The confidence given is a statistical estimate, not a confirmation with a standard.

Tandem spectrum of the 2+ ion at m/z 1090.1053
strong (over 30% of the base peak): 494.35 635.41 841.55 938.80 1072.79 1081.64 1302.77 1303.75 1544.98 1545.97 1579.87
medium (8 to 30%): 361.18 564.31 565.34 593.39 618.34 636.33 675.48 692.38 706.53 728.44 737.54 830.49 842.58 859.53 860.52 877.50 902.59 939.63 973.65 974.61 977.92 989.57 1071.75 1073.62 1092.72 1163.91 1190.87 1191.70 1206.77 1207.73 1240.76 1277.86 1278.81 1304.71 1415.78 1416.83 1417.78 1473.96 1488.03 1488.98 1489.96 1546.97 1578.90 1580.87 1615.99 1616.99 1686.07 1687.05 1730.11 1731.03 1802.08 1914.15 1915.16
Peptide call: HQLANAGPLADGTGAVLVYLAK
Estimated probability: 90%
Formula: C98H159N27O29 | Calculated mass: 2178.1797 Da | Matched intensity: 50% | Protein: YCII-related domain-containing protein (H641_02653, U1F166) | Residues: 36-57 | Species: Cutibacterium granulosum | Neutral mass: 2178.196 Da | Stretches of unproven order: H1-Q2, L3-A4, P8-L9, D11-G14, A15-V16, Y19-K22
Annotation: {"y4": 494.35, "y5 +V": 593.39, "y6 +L": 706.53, "y12": 1206.77, "y13 +A": 1277.86, "y15 +PL": 1488.03, "y16 +G": 1544.98, "y17 +A": 1615.99, "y18 +N": 1730.11, "y20 +LA": 1914.15, "b5": 564.31, "b6 +A": 635.41, "b7 +G": 692.38, "b9 +PL": 902.59, "b10 +A": 973.65, "b14": 1303.75, "b16 +AV": 1473.96, "b16²⁺": 737.54, "b18 +LV": 1686.07, "y8-NH3": 859.53, "b6-NH3": 618.34, "b7-NH3": 675.48, "b6 isotope": 636.33, "b10 isotope": 974.61, "y12 isotope": 1207.73, "y13 isotope": 1278.81, "b14 isotope": 1304.71, "y15 isotope": 1488.98, "y16 isotope": 1545.97, "y17 isotope": 1616.99, "y18 isotope": 1731.03}

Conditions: Species of origin: Cutibacterium granulosum DSM 20700. The sample was digested using trypsin. The mass spectrometer used was Orbitrap Fusion Lumos, with CID as the fragmentation method. Expect fragment mass errors of up to 0.5 m/z.